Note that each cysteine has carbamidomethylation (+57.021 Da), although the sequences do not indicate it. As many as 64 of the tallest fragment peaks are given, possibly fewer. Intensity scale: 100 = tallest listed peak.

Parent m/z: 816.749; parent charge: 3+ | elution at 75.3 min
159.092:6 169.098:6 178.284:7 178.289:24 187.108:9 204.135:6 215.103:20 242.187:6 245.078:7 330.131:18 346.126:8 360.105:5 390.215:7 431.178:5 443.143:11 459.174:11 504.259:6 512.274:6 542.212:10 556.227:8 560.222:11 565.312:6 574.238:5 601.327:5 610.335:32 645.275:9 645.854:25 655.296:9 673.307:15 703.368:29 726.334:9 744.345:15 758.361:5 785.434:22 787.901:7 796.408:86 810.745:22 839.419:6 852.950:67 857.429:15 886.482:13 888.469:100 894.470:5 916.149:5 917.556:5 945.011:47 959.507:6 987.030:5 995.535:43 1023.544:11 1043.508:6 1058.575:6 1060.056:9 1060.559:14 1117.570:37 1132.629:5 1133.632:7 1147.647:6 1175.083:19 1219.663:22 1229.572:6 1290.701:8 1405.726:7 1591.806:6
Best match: VDDETLALWDAPVHTPALNWGK [99%]
Molecular formula: C112H166N28O34
Share of listed intensity explained: 87%
Bonds covered: 17 of 21
Species: Escherichia coli
Neutral mass: 2447.225 Da
Stretches of unproven order: P12-V13, P16-L18, G21-K22
Marked peaks: imm W 159.092; int(AP) 169.098; a2 187.108; y2 204.135; b2 215.103; int(DE) 245.078; b3 330.131; int(DET) 346.126; int(DDE) 360.105; y3 390.215; a4 431.178; b4 459.174; y4 504.259; y9++ 512.274; b5-H2O 542.212; b5 560.222; y11-H2O++ 601.327; y11++ 610.335; y12++ 645.854; b6-H2O 655.296; b6 673.307; y13++ 703.368; b7-H2O 726.334; b7 744.345; y7 785.434; y14-NH3++ 787.901; y14++ 796.408; prec-H2O+++ 810.745; b8-H2O 839.419; y15++ 852.950; b8 857.429; y8 886.482; y16++ 888.469; y17++ 945.011; y18-NH3++ 987.030; y18++ 995.535; y9 1023.544; b9 1043.508; y19++ 1060.056; y19++ 13C 1060.559; y20++ 1117.570; y21++ 1175.083; y11 1219.663; b11 1229.572; y12 1290.701; y13 1405.726; y14 1591.806

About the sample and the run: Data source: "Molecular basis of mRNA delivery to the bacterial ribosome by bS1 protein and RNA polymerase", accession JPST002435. In terms of species, the sample is from Escherichia coli. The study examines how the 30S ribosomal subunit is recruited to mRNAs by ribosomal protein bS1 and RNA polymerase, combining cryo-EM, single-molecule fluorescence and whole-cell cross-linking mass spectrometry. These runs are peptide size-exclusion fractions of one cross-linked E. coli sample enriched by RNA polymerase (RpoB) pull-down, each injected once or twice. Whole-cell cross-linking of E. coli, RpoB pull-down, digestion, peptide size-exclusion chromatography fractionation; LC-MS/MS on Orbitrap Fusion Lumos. Sample details: fraction: peptide SEC fraction 7. Digestion enzyme: trypsin. Tandem mass spectra were obtained on Orbitrap Fusion Lumos by means of HCD fragmentation.